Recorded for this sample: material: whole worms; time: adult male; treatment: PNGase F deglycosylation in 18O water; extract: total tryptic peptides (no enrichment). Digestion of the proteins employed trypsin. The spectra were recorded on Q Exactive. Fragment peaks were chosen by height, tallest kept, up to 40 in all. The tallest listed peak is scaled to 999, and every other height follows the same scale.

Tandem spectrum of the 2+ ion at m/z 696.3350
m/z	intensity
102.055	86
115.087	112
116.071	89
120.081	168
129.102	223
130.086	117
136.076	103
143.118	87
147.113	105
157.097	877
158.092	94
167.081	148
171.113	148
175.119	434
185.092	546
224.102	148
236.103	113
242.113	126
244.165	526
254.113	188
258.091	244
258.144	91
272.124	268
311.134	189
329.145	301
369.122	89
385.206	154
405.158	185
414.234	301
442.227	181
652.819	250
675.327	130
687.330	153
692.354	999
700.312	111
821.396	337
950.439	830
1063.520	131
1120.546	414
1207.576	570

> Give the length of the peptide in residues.
12 residues.

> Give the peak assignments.
175.12 y1 +R, 692.35 y5, 821.40 y6 +E, 950.44 y7 +E, 1063.52 y8 +I, 1120.55 y9 +G, 1207.58 y10 +S, 652.82 y11²⁺ +P, 185.09 b2 +SP, 272.12 b3 +S, 329.15 b4 +G, 442.23 b5 +I, 700.31 b7 +EE, 158.09 y1-NH3, 675.33 y5-NH3, 167.08 b2-H2O, 254.11 b3-H2O, 311.13 b4-H2O, 157.10 a2, 414.23 a5, 687.33 precursor-H2O²⁺, 143.12 internal-GI-CO, 171.11 internal-GI, 224.10 internal-PSG-H2O, 242.11 internal-PSG, 258.09 internal-PC[+57.0215], 258.14 internal-SGI, 405.16 internal-PC[+57.0215]F, 102.06 imm E, 120.08 imm F

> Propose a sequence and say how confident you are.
{"SPSGIEEPC[+57.0215]FIR": 0.99}

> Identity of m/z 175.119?
You are looking at y1 at m/z 175.119, which corresponds to the last residue (R), charge 1+.

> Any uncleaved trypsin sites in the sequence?
Zero.

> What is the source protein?
Bm6990 (Bm6990, A0A1U7F3R9), residues 1532 to 1543 (shared; other genes: 1).